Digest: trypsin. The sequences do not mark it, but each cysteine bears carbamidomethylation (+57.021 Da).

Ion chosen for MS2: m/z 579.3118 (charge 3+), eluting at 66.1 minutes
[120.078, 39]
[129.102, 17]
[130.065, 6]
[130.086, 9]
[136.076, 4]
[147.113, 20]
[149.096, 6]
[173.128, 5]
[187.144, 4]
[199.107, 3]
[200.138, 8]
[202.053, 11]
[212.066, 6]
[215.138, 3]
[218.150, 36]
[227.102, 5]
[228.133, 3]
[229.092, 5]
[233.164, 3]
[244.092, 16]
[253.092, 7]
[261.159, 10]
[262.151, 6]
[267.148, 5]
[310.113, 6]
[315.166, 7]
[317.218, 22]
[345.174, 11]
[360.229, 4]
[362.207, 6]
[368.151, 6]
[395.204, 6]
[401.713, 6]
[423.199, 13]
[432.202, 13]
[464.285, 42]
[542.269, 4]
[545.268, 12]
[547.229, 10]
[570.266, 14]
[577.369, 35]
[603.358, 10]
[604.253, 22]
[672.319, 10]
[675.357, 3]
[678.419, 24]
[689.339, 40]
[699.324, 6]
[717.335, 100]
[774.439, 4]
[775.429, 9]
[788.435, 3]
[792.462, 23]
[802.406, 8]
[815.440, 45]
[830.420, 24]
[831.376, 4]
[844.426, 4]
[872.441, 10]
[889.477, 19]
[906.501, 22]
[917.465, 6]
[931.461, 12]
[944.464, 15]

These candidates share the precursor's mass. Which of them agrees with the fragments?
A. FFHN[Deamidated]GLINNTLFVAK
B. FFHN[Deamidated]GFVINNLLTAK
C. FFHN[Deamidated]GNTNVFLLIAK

The peptide is FFHN[Deamidated]GLINNTLFVAK (A). Match counts for b and y ions: 14 for A, 5 for B and 5 for C.

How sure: 0.98
Fragment matches: 717.335 (b6), 464.285 (y4), 689.339 (a6), 218.150 (y2), 577.369 (y5), 830.420 (b7), 678.419 (y6), 792.462 (y7), 317.218 (y3), 604.253 (b5), 906.501 (y8), 147.113 (y1), 889.477 (y8-NH3), 129.102 (y1-H2O), 944.464 (b8), 432.202 (b3), 423.199 (internal-HN[Deamidated]GL), 261.159 (internal-LF), 547.229 (b4), 130.086 (y1-NH3), 775.429 (y7-NH3), 200.138 (y2-H2O), 253.092 (internal-HN[Deamidated]), 699.324 (b6-H2O), 310.113 (internal-HN[Deamidated]G), 362.207 (internal-TLF), 229.092 (internal-NN), 267.148 (a2), 187.144 (internal-TL-CO), 360.229 (internal-LFV), 228.133 (internal-IN), 215.138 (internal-TL), 233.164 (internal-LF-CO)